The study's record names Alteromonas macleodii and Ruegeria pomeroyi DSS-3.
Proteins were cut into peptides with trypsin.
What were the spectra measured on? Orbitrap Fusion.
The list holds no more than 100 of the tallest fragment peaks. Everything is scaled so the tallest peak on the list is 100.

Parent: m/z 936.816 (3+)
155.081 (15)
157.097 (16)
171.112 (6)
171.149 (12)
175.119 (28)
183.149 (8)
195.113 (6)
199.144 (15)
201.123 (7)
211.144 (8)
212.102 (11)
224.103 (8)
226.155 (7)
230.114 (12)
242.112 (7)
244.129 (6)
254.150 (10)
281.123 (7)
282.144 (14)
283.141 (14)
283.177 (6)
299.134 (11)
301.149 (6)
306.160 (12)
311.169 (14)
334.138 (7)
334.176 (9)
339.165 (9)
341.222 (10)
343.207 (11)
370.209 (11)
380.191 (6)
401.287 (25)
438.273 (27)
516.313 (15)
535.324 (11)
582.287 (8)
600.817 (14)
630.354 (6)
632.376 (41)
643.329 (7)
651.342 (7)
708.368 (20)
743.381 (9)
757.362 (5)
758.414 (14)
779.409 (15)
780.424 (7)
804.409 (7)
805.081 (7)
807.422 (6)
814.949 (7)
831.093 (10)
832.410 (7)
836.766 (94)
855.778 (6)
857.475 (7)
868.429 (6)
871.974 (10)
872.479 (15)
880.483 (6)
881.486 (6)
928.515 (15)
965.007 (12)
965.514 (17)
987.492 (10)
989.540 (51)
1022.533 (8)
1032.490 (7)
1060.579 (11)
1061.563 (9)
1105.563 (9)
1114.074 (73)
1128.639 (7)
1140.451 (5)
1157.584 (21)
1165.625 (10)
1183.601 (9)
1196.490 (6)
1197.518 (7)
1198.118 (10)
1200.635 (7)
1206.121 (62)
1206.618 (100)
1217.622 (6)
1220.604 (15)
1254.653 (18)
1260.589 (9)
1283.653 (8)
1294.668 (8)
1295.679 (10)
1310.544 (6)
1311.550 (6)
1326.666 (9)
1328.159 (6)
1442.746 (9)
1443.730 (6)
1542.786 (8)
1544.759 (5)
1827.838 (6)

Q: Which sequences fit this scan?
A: GVSGPPSPSNWNLTLTPGTASRDDLIR - 99%

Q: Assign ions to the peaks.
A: 157.10 (b2), 175.12 (y1), 212.10 (int(GTA-H2O)), 224.10 (int(SGP-H2O)), 230.11 (int(GTA)), 242.11 (int(SGP)), 244.13 (b3), 281.12 (int(PSN-H2O)), 282.14 (int(PPS)), 283.14 (b4-H2O), 299.13 (int(PSN)), 301.15 (b4), 339.17 (int(SGPP)), 380.19 (b5-H2O), 401.29 (y3), 516.31 (y4), 582.29 (b7), 600.82 (y11^2), 651.34 (y12^2), 758.41 (y14^2), 814.95 (y15^2), 855.78 (y24^3), 871.97 (y16^2), 872.48 (y16^2+i), 965.01 (y17^2), 965.51 (y17^2+i), 1105.56 (y20-NH3^2), 1114.07 (y20^2), 1157.58 (y21^2), 1183.60 (y11-NH3), 1200.64 (y11), 1206.12 (y22^2), 1206.62 (y22^2+i), 1254.65 (y23^2), 1283.65 (y12-H2O), 1326.67 (y25^2)